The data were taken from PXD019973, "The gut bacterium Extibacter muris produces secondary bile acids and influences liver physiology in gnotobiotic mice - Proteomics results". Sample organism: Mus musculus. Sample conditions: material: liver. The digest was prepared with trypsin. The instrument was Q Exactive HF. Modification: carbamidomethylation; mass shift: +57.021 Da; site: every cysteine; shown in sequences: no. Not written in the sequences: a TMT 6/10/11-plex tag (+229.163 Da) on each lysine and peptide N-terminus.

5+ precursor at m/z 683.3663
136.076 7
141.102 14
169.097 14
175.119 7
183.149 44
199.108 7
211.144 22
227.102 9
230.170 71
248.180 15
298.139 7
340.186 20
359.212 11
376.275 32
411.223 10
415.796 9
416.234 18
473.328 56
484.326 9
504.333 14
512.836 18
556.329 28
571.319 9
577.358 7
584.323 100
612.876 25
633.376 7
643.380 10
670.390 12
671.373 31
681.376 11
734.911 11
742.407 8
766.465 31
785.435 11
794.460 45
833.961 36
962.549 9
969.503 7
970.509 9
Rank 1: EGPAPIPAPLEATGSEPTEDAEGHKPK 0.90
PTMs: only the fixed ones
Elemental formula: C142[13C]12H245N34[15N]3O49
Calculated monoisotopic mass: 3411.8130 Da
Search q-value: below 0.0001
Protein: Na(+)/H(+) exchange regulatory cofactor NHE-RF3 (Pdzk1, Q9JIL4)
Protein positions: 351-377
Matched peaks: y1 376.275, y2 473.328, y3 2+ 415.796, y4 2+ 484.326, y5 2+ 512.836, y6 2+ 577.358, y7 2+ 612.876, y8 2+ 670.390, y9 2+ 734.911, y10 2+ 785.435, y11 2+ 833.961, y14 2+ 970.509, b1 359.212, b2 416.234, b4 584.323, b5 681.376, b6 794.460, b8 962.549, a4 556.329, a6 766.465, internal-PA-CO 141.102, internal-PA 169.097, internal-PI-CO 183.149, internal-PT 199.108, internal-PI 211.144, internal-EP 227.102, internal-PLE 340.186, internal-APLE 411.223, whole tag 230.170